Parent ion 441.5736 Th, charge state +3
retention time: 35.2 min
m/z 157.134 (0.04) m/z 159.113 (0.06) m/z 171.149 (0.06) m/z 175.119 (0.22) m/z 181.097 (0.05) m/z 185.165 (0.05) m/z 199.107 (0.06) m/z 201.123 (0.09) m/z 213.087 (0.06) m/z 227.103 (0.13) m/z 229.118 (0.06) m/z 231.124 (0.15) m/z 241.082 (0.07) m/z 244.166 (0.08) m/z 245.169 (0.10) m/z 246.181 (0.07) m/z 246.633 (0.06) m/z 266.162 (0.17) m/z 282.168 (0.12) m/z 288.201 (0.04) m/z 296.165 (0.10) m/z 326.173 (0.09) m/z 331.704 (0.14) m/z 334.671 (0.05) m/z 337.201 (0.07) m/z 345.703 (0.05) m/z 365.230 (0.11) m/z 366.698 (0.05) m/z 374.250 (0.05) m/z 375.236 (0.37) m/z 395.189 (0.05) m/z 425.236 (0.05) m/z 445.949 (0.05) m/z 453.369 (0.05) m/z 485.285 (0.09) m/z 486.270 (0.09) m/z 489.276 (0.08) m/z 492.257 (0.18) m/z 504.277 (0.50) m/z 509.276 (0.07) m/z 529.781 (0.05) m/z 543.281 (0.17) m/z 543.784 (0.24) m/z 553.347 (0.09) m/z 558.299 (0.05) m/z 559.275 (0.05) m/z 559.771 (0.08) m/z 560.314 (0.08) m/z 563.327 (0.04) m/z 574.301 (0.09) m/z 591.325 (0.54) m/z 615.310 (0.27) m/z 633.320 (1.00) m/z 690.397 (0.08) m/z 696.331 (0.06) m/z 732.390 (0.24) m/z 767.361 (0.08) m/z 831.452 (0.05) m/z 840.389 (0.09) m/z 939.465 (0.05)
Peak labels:
  633.320 y5
  591.325 b5
  504.277 y4
  375.236 y3
  615.310 y5-H2O
  732.390 y6
  175.119 y1
  492.257 b4
  266.162 b2
  227.103 int. PE
  296.165 b5++
  201.123 int. SI
  574.301 b5-NH3
  486.270 y4-H2O
  326.173 int. PEV
  690.397 b6
  229.118 int. EV
  199.107 int. PE-CO
  246.633 b4++
  345.703 b6++
  831.452 y7
  366.698 y6++
  425.236 int. PEVV
  563.327 a5
  288.201 y2
Assignment: KHPEVVEESIR 99%
Mods: none | Molecular formula: C57H95N17O19 | Calculated monoisotopic mass: 1321.6990 Da | Mass error: -0.0 ppm | Share of listed intensity explained: 62% | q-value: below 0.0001 | Taxon: Aquifex aeolicus | Precursor neutral mass: 1321.699 Da | Residues whose order the peaks leave open: K1-H2, P3-E4

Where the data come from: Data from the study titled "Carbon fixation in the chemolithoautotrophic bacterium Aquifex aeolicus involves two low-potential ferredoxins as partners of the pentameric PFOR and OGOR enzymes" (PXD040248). Organism(s): Aquifex aeolicus. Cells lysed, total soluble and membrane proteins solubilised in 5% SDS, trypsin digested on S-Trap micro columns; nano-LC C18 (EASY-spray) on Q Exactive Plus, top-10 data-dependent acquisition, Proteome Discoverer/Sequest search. Sample details: strain: VF5; material: cells; medium: SME mineral medium with H2/CO2 and thiosulfate; time: late exponential phase; extract: soluble fraction. The enzyme used for digestion was trypsin. Fragment ions were generated by HCD.